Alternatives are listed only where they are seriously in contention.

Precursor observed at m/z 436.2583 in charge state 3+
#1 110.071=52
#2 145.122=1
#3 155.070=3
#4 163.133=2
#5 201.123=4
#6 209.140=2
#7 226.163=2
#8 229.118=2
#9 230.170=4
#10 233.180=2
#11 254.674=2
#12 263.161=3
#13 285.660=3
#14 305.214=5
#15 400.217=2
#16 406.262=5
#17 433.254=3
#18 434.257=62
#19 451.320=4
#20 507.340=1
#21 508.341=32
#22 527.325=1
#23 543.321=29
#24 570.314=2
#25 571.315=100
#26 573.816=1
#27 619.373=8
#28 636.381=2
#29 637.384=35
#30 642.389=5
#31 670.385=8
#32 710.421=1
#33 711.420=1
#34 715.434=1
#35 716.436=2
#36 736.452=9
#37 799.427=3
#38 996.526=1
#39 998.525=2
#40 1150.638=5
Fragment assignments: 451.320 y1; 226.163 y1 2+; 508.341 y2; 254.674 y2 2+; 434.257 b1; 799.427 b5; 570.314 b3-H2O; 406.262 a1; 305.214 cleaved tag
Call: [+304.2071]-EPGNPGK[+304.2071] (medium)

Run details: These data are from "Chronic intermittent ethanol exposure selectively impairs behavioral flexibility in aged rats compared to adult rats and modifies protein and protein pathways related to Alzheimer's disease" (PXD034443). Species: Rattus norvegicus. Sample details: material: hippocampus; time: young adult (8 weeks old at start); tmt mix: ethanol gavage and water gavage rats; fraction: 17. The protease used was trypsin. Data acquired on Q Exactive HF.